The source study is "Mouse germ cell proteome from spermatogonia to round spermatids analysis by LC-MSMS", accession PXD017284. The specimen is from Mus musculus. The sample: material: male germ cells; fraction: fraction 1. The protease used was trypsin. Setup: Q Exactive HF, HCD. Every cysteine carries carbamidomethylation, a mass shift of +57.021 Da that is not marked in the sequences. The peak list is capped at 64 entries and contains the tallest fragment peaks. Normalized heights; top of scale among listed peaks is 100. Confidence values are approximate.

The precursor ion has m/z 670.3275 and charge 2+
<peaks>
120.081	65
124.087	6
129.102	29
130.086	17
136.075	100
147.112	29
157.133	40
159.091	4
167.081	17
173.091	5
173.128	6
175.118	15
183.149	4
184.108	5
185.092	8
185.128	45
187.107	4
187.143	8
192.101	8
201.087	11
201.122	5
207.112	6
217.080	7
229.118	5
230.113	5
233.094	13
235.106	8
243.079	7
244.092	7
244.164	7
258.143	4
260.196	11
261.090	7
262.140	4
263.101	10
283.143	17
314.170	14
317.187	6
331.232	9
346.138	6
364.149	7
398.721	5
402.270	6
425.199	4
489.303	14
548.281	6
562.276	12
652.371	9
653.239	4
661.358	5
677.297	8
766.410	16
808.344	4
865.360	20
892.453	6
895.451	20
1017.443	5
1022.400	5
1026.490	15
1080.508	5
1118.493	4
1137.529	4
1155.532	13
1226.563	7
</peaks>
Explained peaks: 147.112 = y1 +K, 260.196 = y2 +L, 331.232 = y3 +A, 402.270 = y4 +A, 489.303 = y5 +S, 652.371 = y6 +Y, 766.410 = y7 +N, 895.451 = y8 +E, 1026.490 = y9 +M, 1155.532 = y10 +E, 1226.563 = y11 +A, 185.128 = b2 +LA, 314.170 = b3 +E, 129.102 = y1-H2O, 130.086 = y1-NH3, 1137.529 = y10-H2O, 157.133 = a2, 173.091 = int AE-CO, 201.087 = int AE, 230.113 = int SAA, 233.094 = int EM-CO, 243.079 = int EM-H2O, 244.092 = int EN, 261.090 = int EM, 136.075 = imm Y
Sequences that fit:
  LAEMENYSAALK (confidence 0.99)
PTMs: none
Error: -6.3 ppm
Share of listed intensity explained: 58%
Bonds covered: 11 of 11
Protein: Tonsoku-like protein (Tonsl, Q6NZL6)
Protein positions: 77-88
Precursor neutral mass: 1338.640 Da